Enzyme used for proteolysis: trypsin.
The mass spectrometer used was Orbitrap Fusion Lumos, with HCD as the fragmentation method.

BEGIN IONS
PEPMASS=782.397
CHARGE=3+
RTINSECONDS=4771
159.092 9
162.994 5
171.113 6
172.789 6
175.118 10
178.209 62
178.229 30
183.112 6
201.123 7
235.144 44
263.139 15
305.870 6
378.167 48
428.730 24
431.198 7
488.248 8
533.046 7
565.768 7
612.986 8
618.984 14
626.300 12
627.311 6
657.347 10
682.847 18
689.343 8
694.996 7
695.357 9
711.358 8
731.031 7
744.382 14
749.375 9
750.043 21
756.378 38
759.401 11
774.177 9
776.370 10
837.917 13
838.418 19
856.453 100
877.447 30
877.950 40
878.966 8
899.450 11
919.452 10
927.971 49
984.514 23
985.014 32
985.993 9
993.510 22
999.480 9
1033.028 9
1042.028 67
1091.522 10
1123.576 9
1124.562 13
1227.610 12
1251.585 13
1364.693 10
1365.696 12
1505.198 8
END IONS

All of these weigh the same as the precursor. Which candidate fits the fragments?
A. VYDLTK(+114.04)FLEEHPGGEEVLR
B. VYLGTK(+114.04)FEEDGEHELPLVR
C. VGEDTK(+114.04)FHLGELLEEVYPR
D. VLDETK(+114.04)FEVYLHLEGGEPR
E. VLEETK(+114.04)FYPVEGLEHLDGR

The answer is A.

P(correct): 0.99
Marked peaks: 856.453 y8, 1042.028 y17(2+), 927.971 y15(2+), 378.167 b3, 235.144 a2, 877.950 y14(2+) 13C, 756.378 y13(2+), 985.014 y16(2+) 13C, 877.447 y14(2+), 428.730 y8(2+), 984.514 y16(2+), 993.510 y9, 682.847 y12(2+), 263.139 b2, 1251.585 y11, 1365.696 y12 13C, 626.300 y11(2+), 759.401 y7, 1364.693 y12, 175.118 y1, 919.452 y15-17(2+), 1033.028 y17-18(2+), 749.375 y18(3+), 488.248 y9-18(2+)